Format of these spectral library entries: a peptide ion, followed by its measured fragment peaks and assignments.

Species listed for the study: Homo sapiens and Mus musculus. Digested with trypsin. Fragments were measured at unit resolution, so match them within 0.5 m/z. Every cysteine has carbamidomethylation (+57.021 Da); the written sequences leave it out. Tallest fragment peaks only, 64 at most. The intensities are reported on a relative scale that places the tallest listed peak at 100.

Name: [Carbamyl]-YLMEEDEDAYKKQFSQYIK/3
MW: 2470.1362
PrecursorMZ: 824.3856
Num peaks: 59
249.1 1
277.2 1
320.1 8 b2
321.2 1
358.2 1
374.3 1
448.5 1
451.2 3 b3
521.5 2
580.4 1
585.5 3 y9(2+)
618.4 2
638.6 2
666.9 2 y10(2+)
668.7 2
674.8 3
702.7 9 y11(2+)
703.6 4
718.4 24 y17(3+)
719.3 3
756.1 33 y18(3+)
756.9 6
760.1 6 y12(2+)
804.1 5
804.9 3
810.5 90
811.6 5
813.4 3
814.3 2
873.4 1
882.2 17 y14(2+)
883.2 8
896.6 2
913.5 3 y7
914.6 2
937.8 6
938.7 4
946.8 34 y15(2+)
947.7 14
948.6 2
1002.4 14 y16-H2O(2+) or y16-NH3(2+)
1003.3 7
1004.3 4
1011.4 74 y16(2+)
1012.2 36
1013.1 4
1059.2 5
1067.9 8
1068.8 6
1076.9 100 y17(2+)
1077.7 65
1078.6 6
1124.1 2
1124.9 2
1133.4 40 y18(2+)
1134.3 22
1135.3 3
1139.4 2 b9
1164.2 2
How sure: highly likely

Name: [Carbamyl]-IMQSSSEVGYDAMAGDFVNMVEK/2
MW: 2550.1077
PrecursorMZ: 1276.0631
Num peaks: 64
503.2 4 b4
572.4 6
620.2 17 y5
621.2 4 y5 M+1
719.4 8 y6
788.1 17
789.1 5
806.3 14 b7
866.5 13 y7
905.4 19 b8
906.4 9 b8 M+1
962.4 6 b9
963.6 4
969.5 9
980.6 5
981.6 11 y8
982.5 6 y8 M+1
1038.5 56 y9
1039.5 31 y9 M+1
1040.6 5
1109.5 45 y10
1110.6 21 y10 M+1
1111.7 7
1125.0 6
1125.7 10 b10
1126.5 6 b10 M+1
1132.9 7
1155.5 11
1189.3 8
1190.3 20
1198.3 100 y22(2+)
1199.0 38
1240.6 23 y11
1241.6 13 y11 M+1
1243.2 7
1254.6 10
1257.8 8
1258.6 7
1311.0 4
1311.7 24 y12
1312.7 17 y12 M+1
1357.6 10
1397.6 4
1426.7 25 y13
1427.7 18 y13 M+1
1428.7 7
1441.8 7
1442.6 16 b13
1443.5 9 b13 M+1
1513.6 14 b14
1514.5 16 b14 M+1
1570.6 5 b15
1571.6 6 y14-H2O
1646.7 46 y15
1647.7 42 y15 M+1
1648.7 21
1745.8 16 y16
1746.8 13 y16 M+1
1831.9 5
1833.9 5
1874.9 5 y17
1931.6 8
1932.7 7
1933.7 7
How sure: highly likely